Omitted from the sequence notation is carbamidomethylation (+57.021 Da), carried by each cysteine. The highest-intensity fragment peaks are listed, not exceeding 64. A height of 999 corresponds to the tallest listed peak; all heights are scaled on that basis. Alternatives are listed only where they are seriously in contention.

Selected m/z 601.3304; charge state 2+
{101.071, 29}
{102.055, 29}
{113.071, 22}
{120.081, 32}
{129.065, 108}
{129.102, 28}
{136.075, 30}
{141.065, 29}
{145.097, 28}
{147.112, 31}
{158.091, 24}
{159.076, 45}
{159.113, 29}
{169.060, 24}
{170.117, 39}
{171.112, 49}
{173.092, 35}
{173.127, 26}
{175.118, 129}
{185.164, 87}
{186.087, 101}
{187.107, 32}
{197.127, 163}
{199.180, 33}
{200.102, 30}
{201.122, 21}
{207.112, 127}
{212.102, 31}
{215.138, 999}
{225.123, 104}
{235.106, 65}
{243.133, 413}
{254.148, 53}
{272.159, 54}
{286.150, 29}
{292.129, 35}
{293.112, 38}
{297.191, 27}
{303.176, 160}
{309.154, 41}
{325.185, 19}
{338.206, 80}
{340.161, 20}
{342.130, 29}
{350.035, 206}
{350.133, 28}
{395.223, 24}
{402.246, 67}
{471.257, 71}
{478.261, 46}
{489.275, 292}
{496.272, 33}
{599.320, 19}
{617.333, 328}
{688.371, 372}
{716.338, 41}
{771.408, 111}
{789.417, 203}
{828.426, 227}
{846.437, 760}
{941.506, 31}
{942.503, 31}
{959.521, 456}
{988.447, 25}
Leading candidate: EILGTAQSVGAR, 99%
Modified residues: none | Formula: C50H88N16O18 | Calculated monoisotopic mass: 1200.6463 Da | Precursor mass error: -0.0 ppm | Matched intensity: 80% | Bonds covered: 9 of 11 | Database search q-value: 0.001 | From protein: L15 (DASC09_050750, A0AAV5QS56) | Protein positions: 131-142 | Neutral mass: 1200.646 Da | Order not shown by the fragments: E1-I2, G10-A11
Fragment ions: 175.118: y1; 303.176: y3; 402.246: y4; 489.275: y5; 617.333: y6; 688.371: y7; 789.417: y8; 846.437: y9; 959.521: y10; 243.133: b2; 158.091: y1-NH3; 286.150: y3-NH3; 599.320: y6-H2O; 771.408: y8-H2O; 828.426: y9-H2O; 941.506: y10-H2O; 942.503: y10-NH3; 471.257: y10-H2O²⁺; 225.123: b2-H2O; 338.206: b3-H2O; 395.223: b4-H2O; 496.272: b5-H2O; 102.055: a1; 215.138: a2; 129.065: int. GA; 141.065: int. GT-H2O; 145.097: int. TA-CO; 159.076: int. GT; 159.113: int. SV-CO; 171.112: int. LG; 173.092: int. TA; 187.107: int. SV; 200.102: int. AQ; 254.148: int. LGT-H2O; 272.159: int. LGT; 101.071: Imm-Q

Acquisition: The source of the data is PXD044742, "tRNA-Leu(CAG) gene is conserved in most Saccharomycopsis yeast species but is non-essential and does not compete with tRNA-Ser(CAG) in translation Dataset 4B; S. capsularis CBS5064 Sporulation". The sample was sourced from Saccharomycopsis capsularis. The study asks whether the conserved tRNA-Leu(CAG) gene of Saccharomycopsis yeasts causes CUG codons to be read as leucine as well as serine, particularly in meiosis and sporulation genes. This dataset holds shotgun proteomics of sporulating Saccharomycopsis capsularis strain CBS 5064 cultures, searched for CUG-site amino acid identity. Sample conditions: strain: CBS 5064; material: cells; treatment: sporulation conditions; medium: YM agar; time: 24 days at 25 °C. Protein digestion was performed with trypsin. The experiment used Q Exactive as its mass spectrometer. Note that fragments of known charge are reported as if singly charged.